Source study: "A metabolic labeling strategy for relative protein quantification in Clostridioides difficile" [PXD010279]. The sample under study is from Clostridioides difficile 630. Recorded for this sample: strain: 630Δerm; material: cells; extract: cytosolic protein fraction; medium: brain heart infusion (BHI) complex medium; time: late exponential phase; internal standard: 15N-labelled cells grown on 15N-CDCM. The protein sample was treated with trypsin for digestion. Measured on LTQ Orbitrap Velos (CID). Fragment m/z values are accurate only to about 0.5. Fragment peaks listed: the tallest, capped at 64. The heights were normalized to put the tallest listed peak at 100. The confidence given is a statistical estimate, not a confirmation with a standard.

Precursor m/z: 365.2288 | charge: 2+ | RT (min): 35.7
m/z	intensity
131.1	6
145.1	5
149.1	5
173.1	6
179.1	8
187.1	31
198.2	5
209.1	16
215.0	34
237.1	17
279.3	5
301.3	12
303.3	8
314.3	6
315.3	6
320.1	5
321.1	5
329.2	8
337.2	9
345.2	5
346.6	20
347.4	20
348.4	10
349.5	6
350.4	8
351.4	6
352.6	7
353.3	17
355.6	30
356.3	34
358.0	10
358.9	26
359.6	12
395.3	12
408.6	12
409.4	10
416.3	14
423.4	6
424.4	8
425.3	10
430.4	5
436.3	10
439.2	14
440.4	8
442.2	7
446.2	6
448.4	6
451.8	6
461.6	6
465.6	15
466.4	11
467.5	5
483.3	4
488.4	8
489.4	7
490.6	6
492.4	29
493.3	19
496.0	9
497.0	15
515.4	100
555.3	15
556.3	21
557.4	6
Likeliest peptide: DVVGIVK
Assignment confidence: low, 55%
Precursor neutral mass: 728.443 Da
Annotation:
m/z 187.1: a2
m/z 215.0: b2
m/z 314.3: b3
m/z 356.3: p-H2O++
m/z 416.3: y4
m/z 515.4: y5